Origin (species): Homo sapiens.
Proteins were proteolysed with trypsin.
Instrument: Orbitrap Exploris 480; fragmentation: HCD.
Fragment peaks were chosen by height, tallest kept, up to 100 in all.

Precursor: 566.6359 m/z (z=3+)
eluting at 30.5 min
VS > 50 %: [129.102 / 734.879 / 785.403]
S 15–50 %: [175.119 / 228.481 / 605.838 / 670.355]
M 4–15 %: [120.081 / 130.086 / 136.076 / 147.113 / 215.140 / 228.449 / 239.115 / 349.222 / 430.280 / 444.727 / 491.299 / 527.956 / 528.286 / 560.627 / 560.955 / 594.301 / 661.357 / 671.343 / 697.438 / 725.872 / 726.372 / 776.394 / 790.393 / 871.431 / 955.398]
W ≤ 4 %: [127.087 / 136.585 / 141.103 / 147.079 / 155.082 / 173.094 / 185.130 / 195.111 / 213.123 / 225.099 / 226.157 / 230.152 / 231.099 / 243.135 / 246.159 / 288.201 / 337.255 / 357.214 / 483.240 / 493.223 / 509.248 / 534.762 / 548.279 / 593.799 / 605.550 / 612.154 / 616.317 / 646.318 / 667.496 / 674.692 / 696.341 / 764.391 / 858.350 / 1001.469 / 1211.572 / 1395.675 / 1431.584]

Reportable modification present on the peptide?
Modifications to report: none.

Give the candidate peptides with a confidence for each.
{"KTEEGGDRGAPGLALAR": "99%"}

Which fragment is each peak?
175.119 (y1) | 246.159 (y2) | 430.280 (y4) | 697.438 (y7) | 349.222 (y7++) | 491.299 (y10++) | 605.838 (y13++) | 670.355 (y14++) | 734.879 (y15++) | 785.403 (y16++) | 230.152 (b2) | 1001.469 (b10) | 661.357 (y14-H2O++) | 725.872 (y15-H2O++) | 726.372 (y15-NH3++) | 776.394 (y16-H2O++) | 213.123 (b2-NH3) | 560.627 (prec-H2O+++) | 560.955 (prec-NH3+++) | 127.087 (int(PG-CO)) | 155.082 (int(PG)) | 185.130 (int(LA)) | 231.099 (int(TE))